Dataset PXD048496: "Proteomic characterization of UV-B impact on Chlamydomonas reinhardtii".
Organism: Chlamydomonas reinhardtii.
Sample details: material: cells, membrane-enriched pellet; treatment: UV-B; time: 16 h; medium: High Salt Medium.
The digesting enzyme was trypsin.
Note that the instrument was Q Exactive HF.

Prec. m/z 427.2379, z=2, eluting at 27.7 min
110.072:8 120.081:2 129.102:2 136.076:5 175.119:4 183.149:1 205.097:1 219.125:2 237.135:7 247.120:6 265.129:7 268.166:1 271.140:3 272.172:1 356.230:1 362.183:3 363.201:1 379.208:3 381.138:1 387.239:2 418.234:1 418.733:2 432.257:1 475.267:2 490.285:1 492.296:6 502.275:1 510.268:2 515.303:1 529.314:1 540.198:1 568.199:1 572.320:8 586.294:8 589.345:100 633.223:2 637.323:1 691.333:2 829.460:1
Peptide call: [+27.9949]-VHPLGFR - good
PTMs: formylation on the N-terminus | Molecular formula: C40H60N12O9 | Monoisotopic mass: 852.4606 Da | Share of listed intensity explained: 77% | Bonds covered: 4 of 6 | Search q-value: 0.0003
Interpreted peaks:
y5: 589.35
y5-NH3: 572.32
H immonium: 110.07
a2: 237.14
b2: 265.13
y4: 492.30
b2-H2O: 247.12
y1: 175.12
y3: 379.21
b3: 362.18
F immonium: 120.08
b4: 475.27
int PLG: 268.17
precursor-H2O²⁺: 418.23
int GF: 205.10